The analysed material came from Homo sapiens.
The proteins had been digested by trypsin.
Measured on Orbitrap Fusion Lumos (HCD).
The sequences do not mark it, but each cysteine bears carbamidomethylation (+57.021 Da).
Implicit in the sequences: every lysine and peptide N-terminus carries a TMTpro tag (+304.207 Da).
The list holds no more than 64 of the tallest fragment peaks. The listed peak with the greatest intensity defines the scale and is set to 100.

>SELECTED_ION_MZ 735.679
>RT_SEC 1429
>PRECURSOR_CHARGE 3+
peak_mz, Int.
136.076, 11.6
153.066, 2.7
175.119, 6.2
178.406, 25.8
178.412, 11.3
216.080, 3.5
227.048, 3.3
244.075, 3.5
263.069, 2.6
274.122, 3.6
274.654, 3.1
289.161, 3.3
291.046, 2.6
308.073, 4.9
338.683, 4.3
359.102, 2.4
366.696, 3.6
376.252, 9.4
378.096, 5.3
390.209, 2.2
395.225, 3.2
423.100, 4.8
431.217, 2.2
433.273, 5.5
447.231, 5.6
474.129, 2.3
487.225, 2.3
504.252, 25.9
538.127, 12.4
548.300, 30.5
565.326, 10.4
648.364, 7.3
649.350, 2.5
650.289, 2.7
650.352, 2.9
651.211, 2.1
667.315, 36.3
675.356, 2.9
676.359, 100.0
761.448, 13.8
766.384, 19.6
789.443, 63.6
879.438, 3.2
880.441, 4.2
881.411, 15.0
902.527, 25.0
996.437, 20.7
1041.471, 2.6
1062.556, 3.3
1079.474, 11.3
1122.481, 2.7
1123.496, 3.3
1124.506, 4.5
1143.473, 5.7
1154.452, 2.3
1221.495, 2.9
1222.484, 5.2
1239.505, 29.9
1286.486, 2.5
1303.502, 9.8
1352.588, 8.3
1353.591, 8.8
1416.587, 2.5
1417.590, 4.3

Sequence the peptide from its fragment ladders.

From precursor m/z 735.679 and charge 3+, the neutral mass comes to 2204.015 Da.

y ions, from the C-terminus, starting at water plus a proton (19.018):
y1 175.119: +156.101 = R
y2 289.161: +114.042 = N
y3 390.209: +101.048 = T
y4 447.231: +57.022 = G
y5 504.252: +57.021 = G
y6 667.315: +163.063 = Y
y7 766.384: +99.069 = V
y8 881.411: +115.027 = D
y9 996.437: +115.026 = D
y10 1143.473: +147.036 = M(+15.99)
y11 1303.502: +160.029 = C(+57.02)
y12 1416.587: +113.085 = L/I
Interval from the last y ion to the full peptide (MH+): 788.44 = a stretch that the mass alone does not identify

b fragments, read from the N-terminus, starting with one proton (1.007):
b1 376.252: +375.245 = A with the terminal +304.21
b2 433.273: +57.021 = G
b3 548.300: +115.027 = D
b4 676.359: +128.059 = Q
b5 789.443: +113.084 = L/I
b6 902.527: +113.084 = L/I
b7 1062.556: +160.029 = C(+57.02)

The matched peptide is AGDQIICM(+15.99)DDVYGGTNR, calculated mass 2204.016 Da. Note that the steps do not separate L from I.

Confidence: near certain
Fragment ions: 136.076 (immonium Y) | 175.119 (y1) | 263.069 (internal-M(+15.99)D) | 274.122 (internal-IC) | 289.161 (y2) | 308.073 (internal-CM(+15.99)) | 376.252 (b1) | 378.096 (internal-M(+15.99)DD) | 390.209 (y3) | 423.100 (internal-CM(+15.99)D) | 433.273 (b2) | 447.231 (y4) | 487.225 (y5-17) | 504.252 (y5) | 538.127 (internal-CM(+15.99)DD) | 548.300 (b3) | 648.364 (a4) | 650.289 (y6-17) | 667.315 (y6) | 676.359 (b4) | 761.448 (a5) | 766.384 (y7) | 789.443 (b5) | 881.411 (y8) | 902.527 (b6) | 996.437 (y9) | 1062.556 (b7) | 1079.474 (y10-64) | 1143.473 (y10) | 1239.505 (y11-64) | 1286.486 (y11-17) | 1303.502 (y11) | 1352.588 (y12-64) | 1353.591 (y12-64 13C) | 1416.587 (y12) | 1417.590 (y12 13C)